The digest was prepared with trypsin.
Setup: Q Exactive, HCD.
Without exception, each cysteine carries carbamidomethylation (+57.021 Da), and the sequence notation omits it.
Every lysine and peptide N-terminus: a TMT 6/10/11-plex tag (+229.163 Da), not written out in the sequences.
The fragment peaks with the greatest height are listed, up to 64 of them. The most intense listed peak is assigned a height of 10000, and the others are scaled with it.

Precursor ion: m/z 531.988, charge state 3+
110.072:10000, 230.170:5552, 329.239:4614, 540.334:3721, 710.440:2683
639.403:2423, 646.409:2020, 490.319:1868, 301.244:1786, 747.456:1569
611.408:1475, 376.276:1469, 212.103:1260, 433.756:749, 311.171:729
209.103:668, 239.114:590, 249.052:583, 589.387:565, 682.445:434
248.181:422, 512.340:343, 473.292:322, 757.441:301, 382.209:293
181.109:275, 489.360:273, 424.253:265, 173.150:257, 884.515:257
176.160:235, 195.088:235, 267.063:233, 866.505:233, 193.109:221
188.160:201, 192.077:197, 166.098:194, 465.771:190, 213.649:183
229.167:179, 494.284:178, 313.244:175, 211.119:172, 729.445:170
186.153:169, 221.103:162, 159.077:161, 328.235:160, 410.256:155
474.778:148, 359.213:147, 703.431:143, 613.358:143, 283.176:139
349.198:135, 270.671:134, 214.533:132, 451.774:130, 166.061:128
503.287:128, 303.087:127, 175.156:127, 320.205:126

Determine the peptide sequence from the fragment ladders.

For precursor m/z 531.988 and charge 3+: neutral mass 1592.942 Da.

From the C-terminus, the y series, with water plus one proton (19.018) as its origin:
y1 376.276: +357.258 = K(+229.16)
y2 490.319: +114.043 = N
y3 589.387: +99.068 = V
y4 646.409: +57.022 = G
y5 747.456: +101.047 = T
y6 884.515: +137.059 = H
Interval from the last y ion to the full peptide (MH+): 709.43 = residues left unassigned

b ladder as read from the N-terminus, with a proton (1.007) as the base:
b1 329.239: +328.232 = V with the terminal +229.16
b3 540.334: +211.095 = a gap that may be N + P (this step gives no order)
b4 639.403: +99.069 = V
b5 710.440: +71.037 = A

These singly charged ions give only part of the sequence: V[211.095]VAHTGVNK.

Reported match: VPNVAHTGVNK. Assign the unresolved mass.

PN weighs 211.096, for the gap of 211.095.
Its calculated mass is 1592.940 Da, and the precursor gives 1592.942.

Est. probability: 99%
Peak assignments: 376.276 (y1+), 490.319 (y2+), 589.387 (y3+), 646.409 (y4+), 747.456 (y5+), 884.515 (y6+), 329.239 (b1+), 540.334 (b3+), 639.403 (b4+), 710.440 (b5+), 424.253 (b6++), 474.778 (b7++), 503.287 (b8++), 473.292 (y2-NH3+), 729.445 (y5-H2O+), 866.505 (y6-H2O+), 433.756 (y6-H2O++), 465.771 (b7-H2O++), 494.284 (b8-H2O++), 301.244 (a1+), 512.340 (a3+), 611.408 (a4+), 682.445 (a5+), 159.077 (int TG), 181.109 (int AH-CO), 209.103 (int AH), 211.119 (int HT-CO), 212.103 (int PN), 221.103 (int HT-H2O), 239.114 (int HT), 311.171 (int PNV), 382.209 (int PNVA), 110.072 (imm H), 230.170 (cleaved tag)